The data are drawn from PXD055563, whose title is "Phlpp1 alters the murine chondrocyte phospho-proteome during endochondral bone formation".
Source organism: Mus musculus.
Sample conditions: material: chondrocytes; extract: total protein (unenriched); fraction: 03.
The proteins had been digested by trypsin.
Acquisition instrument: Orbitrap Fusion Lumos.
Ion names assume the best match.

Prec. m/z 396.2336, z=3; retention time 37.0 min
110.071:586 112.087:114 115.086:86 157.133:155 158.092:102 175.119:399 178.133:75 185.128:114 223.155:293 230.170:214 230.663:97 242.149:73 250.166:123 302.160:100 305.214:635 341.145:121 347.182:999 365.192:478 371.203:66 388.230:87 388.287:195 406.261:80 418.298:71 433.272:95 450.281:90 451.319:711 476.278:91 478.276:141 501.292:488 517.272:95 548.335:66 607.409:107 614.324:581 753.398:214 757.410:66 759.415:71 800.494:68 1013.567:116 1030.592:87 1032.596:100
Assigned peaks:
451.319: y1
365.192: b3
478.276: b4
548.335: y2-NH3
1032.596: y7-NH3
347.182: b3-H2O
223.155: a2
450.281: a4
110.071: imm. H
305.214: tag ion
Suggested sequence: HLNLSGNK(+304.21) (about even, 50%) or none of these (about even, 50%)
Precursor neutral mass: 1185.679 Da